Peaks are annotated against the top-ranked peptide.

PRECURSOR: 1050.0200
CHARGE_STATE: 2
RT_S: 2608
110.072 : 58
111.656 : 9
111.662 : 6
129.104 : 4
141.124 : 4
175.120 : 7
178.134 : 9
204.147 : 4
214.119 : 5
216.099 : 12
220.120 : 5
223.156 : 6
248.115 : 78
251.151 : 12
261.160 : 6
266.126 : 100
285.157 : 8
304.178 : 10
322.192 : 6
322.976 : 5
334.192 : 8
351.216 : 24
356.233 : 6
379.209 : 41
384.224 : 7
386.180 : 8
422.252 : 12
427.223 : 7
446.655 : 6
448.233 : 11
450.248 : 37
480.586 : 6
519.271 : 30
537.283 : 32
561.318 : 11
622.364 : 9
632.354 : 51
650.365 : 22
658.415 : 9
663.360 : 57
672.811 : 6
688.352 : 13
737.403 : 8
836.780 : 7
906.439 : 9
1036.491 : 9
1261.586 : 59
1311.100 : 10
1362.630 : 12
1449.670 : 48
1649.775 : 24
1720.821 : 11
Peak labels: y1 = 175.120, y5 = 663.360, y7 = 906.439, y10 = 1261.586, y11 = 1362.630, y12 = 1449.670, y14 = 1649.775, y15 = 1720.821, b3 = 266.126, b4 = 379.209, b5 = 450.248, b6 = 537.283, b7 = 650.365, b8 = 737.403, y3-NH3 = 386.180, y11-H2O++ = 672.811, b3-H2O = 248.115, b6-H2O = 519.271, b7-H2O = 632.354, a4 = 351.216, a5 = 422.252, int HL-CO = 223.156, int HL = 251.151, int FI = 261.160, H immonium = 110.072
ID: GAHLASISTPEEQDFINNR, probability 99%
Chemical formula: C89H139N27O32; Precursor mass error: +8.3 ppm; Intensity explained: 79%; Bonds covered: 10 of 18; Protein: Brevican core protein (BCAN, Q96GW7); Observed mass: 2098.025 Da

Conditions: Sample source (organism): Homo sapiens. How were the ions fragmented? By HCD.